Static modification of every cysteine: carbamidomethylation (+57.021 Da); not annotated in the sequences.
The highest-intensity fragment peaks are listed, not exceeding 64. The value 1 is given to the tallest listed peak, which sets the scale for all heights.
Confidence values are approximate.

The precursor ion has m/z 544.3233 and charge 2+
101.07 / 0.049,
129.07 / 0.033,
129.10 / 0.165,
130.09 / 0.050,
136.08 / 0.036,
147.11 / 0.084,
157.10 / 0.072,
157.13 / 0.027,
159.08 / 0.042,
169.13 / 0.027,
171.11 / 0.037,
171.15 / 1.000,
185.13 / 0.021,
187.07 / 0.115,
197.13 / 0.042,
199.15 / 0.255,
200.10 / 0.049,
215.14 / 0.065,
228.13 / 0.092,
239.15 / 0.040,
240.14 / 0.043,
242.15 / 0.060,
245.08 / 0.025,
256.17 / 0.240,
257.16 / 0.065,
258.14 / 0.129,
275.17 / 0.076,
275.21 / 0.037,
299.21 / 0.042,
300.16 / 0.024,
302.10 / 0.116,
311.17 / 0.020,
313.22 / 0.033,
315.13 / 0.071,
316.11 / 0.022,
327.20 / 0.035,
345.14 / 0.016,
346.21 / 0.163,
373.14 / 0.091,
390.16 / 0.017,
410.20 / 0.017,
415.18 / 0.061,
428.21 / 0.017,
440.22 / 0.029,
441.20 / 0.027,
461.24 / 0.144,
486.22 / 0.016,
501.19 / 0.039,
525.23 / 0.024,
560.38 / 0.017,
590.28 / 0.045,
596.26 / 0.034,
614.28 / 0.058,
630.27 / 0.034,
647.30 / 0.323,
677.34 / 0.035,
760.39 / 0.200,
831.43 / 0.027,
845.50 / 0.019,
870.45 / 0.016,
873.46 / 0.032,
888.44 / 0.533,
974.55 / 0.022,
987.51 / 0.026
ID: IEDAVATLKK
Reliability: 90%
Theoretical neutral mass: 1086.6285 Da
Backbone bonds with an ion: 5 of 9
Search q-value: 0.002
Protein match: Chaperone protein DnaK (dnaK, A0AA87TFF2)
Position in protein: 558-567
Neutral mass: 1086.632 Da
Order taken from the database: D3-V5, A6-L8
Labelled peaks: 129.10 y1-H2O, 130.09 y1-NH3, 147.11 y1, 215.14 a2, 275.21 y2, 560.38 y5, 845.50 y8, 974.55 y9
Probable co-eluting peptide: VVGALGEDAQK/2 at m/z 543.80, with 199.15 b2, 256.17 b3, 275.17 y2, 327.20 b4, 346.21 y3, 461.24 y4, 590.28 y5, 647.30 y6, 760.39 y7, 831.43 y8, 888.44 y9, 987.51 y10

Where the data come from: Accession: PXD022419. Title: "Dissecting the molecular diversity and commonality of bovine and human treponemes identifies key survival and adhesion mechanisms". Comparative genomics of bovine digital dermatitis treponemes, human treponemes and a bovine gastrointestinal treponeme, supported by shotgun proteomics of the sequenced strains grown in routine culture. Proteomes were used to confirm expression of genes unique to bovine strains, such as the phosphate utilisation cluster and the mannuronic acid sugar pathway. Proteolysis: trypsin. Spectrometer: Q Exactive.